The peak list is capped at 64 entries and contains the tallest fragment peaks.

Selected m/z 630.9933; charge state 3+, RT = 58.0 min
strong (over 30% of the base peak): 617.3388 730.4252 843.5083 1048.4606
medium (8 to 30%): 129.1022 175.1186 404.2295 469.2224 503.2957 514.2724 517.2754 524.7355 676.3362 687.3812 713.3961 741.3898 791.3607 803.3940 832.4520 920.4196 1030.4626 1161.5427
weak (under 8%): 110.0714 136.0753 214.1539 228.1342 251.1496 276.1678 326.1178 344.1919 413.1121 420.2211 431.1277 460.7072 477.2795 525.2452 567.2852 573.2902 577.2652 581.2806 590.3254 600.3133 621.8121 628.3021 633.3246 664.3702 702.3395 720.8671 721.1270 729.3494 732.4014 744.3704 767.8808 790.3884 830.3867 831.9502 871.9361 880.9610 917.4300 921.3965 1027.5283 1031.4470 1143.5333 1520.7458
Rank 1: MSTKEVDEQLLNVQTR
Confidence: 0.99
Formula: C78H135N23O29S
Calculated mass: 1889.9517 Da
Explained intensity: 65%
Bonds covered: 11 of 15
Neutral mass: 1889.958 Da
Fragment annotation:
mz,ion
175.1186,y1
228.1342,int LN
276.1678,y2
404.2295,y3
460.7072,b8++
477.2795,y8-H2O++
503.2957,y4
524.7355,b9++
577.2652,b5
581.2806,b10++
600.3133,y5-NH3
617.3388,y5
676.3362,b6
713.3961,y6-NH3
730.4252,y6
744.3704,b13++
791.3607,b7
843.5083,y7
920.4196,b8
1030.4626,b9-H2O
1031.4470,b9-NH3
1048.4606,b9
1143.5333,b10-H2O
1161.5427,b10

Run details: Proteolysis: trypsin. Instrument: Orbitrap Fusion Lumos (fragmentation by HCD).